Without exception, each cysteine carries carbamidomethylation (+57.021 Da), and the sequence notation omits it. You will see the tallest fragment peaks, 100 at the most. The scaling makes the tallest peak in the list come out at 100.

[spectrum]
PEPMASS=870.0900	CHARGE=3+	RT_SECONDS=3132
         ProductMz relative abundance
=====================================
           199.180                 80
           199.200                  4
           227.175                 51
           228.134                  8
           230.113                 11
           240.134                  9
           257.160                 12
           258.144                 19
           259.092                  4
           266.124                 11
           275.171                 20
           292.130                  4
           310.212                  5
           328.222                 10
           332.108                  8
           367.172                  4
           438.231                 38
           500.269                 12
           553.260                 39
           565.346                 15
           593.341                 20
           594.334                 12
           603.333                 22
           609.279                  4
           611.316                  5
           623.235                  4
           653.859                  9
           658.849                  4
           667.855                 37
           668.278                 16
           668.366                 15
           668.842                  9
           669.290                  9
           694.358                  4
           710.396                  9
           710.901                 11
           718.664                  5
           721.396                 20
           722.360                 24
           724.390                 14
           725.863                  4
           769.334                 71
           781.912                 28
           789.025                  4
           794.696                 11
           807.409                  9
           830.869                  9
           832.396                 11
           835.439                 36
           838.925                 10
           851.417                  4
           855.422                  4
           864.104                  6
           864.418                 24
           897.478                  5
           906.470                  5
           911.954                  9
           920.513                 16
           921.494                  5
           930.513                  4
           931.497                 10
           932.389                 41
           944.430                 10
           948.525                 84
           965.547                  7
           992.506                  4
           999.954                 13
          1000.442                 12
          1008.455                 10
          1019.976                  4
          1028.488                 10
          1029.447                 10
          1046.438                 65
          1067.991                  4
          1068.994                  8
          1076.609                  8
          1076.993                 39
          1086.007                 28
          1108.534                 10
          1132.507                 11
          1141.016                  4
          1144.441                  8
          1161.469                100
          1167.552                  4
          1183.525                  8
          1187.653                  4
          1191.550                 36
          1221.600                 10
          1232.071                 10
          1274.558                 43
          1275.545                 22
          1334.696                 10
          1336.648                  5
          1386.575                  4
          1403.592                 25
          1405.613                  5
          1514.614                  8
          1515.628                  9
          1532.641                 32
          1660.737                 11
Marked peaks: a2 199.180, b2 227.175, NI internal 228.134, TQ internal 230.113, y2-H2O 257.160, y2-NH3 258.144, EE internal 259.092, QH internal 266.124, y2 275.171, YQ internal 292.130, b3-H2O 310.212, b3 328.222, TDD internal 332.108, TQH internal 367.172, y3 438.231, IKEE internal 500.269, y4 553.260, a5 565.346, b5 593.341, b10-H2O++ 594.334, b10++ 603.333, b11-H2O++ 658.849, b11++ 667.855, y5 668.278, b6 721.396, b12++ 724.390, y6 769.334, b13++ 781.912, y19+++ 794.696, y13++ 830.869, y20+++ 832.396, b7 835.439, b14++ 838.925, parent-NH3+++ 864.418, b15-NH3++ 911.954, b8-H2O 930.513, b8-NH3 931.497, y7 932.389, y15++ 944.430, b8 948.525, y16-NH3++ 999.954, y16++ 1008.455, b17-NH3++ 1019.976, b17++ 1028.488, y8 1046.438, y17-H2O++ 1067.991, b9 1076.609, y17++ 1076.993, b18++ 1086.007, y18-NH3++ 1132.507, y18++ 1141.016, y9-NH3 1144.441, y9 1161.469, b19++ 1167.552, b10-H2O 1187.653, y19++ 1191.550, y10 1274.558, b11 1334.696, y11-NH3 1386.575, y11 1403.592, y12-H2O 1514.614, y12-NH3 1515.628, y12 1532.641, y13 1660.737
Potential peptides:
#1 LLTQHQNIKEEIDNYTDDYQK, 99%
Modifications: none
Chemical formula: C113H174N30O41
Theoretical neutral mass: 2607.2453 Da
Cleavages seen: 19 of 20
Precursor neutral mass: 2607.248 Da

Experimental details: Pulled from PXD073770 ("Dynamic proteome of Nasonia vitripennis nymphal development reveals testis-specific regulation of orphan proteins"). Sampled organism(s): Nasonia vitripennis. enzyme=trypsin. Acquired on Q Exactive HF.